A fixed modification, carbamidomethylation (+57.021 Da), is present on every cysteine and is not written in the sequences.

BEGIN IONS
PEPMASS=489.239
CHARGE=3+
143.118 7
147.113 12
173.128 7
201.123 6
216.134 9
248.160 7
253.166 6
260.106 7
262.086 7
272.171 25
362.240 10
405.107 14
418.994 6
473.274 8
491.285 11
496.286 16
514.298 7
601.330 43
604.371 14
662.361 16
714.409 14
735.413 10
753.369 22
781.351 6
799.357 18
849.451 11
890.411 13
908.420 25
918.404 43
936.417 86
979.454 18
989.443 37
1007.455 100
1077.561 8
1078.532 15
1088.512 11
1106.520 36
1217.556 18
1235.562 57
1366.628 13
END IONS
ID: VCEDLNMLESKK 0.90
Modifications: only the fixed ones; Explained intensity: 13%; Backbone bonds with an ion: 9 of 11; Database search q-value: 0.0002; Protein match: Propionyl-CoA carboxylase beta chain, mitochondrial (pccb-1, Q20676); Precursor neutral mass: 1464.695 Da; Order not fixed by the main ion series: D4-L5, S10-K11
Annotation: 147.113: y1 +K, 362.240: y3 +SK, 491.285: y4 +E, 604.371: y5 +L, 735.413: y6 +M, 849.451: y7 +N, 1077.561: y9 +DL, 1366.628: y11 +CE, 260.106: b2 +VC, 473.274: y4-18

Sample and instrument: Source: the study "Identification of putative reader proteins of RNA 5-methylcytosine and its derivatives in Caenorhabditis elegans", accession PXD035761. Sampled organism(s): Caenorhabditis elegans. Sample conditions: material: whole worm lysate, RNA bait pulldown; time: gravid adult; medium: NGM plates with E. coli HB101. The proteins underwent trypsin digestion. Instrument used: Q Exactive. Processing: isotope clusters collapsed and converted to charge 1; other peaks left as measured.